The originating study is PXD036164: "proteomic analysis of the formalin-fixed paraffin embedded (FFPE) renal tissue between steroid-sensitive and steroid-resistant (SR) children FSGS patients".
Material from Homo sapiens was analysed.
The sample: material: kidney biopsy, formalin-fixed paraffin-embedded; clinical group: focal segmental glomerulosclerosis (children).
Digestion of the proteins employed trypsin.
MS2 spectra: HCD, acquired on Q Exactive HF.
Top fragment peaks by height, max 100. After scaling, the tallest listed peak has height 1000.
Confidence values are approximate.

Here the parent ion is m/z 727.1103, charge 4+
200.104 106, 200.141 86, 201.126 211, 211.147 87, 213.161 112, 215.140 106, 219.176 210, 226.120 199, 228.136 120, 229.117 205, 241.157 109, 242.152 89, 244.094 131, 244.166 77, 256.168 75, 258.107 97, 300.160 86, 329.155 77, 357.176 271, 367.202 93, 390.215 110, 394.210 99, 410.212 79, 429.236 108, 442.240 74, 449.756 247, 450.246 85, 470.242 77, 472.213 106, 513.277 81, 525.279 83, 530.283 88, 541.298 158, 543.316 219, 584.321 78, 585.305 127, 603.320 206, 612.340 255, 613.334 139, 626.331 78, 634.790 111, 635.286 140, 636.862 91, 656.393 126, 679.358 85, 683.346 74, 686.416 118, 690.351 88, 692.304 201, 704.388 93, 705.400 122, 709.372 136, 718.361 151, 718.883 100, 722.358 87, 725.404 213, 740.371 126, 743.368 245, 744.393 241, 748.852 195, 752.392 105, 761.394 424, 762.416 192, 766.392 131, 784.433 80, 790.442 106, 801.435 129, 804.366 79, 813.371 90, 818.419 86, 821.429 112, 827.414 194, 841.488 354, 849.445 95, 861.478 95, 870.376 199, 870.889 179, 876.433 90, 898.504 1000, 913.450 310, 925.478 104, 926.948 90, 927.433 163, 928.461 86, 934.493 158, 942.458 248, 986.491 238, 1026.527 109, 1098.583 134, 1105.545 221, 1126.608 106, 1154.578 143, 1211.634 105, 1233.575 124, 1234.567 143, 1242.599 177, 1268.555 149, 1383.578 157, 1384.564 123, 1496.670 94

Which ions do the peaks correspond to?
201.126 a2+, 229.117 b2+, 357.176 b3+, 390.215 y3+, 541.298 b5+, 585.305 y5-H2O+, 603.320 y5+, 612.340 b6+, 634.790 y10++, 635.286 y10++ iso1, 692.304 y11++, 722.358 y6-H2O+, 740.371 y6+, 748.852 y12++, 804.366 y13-H2O++, 813.371 y13++, 827.414 y7+, 870.376 y14++, 1268.555 y10+, 1383.578 y11+, 1496.670 y12+

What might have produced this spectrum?
VEQIAAIAQELNELDYYDSHNVNTR
ID confidence: very strong, 99%

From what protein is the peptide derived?
Alpha-actinin-4 (ACTN4, O43707), residues 470 to 494.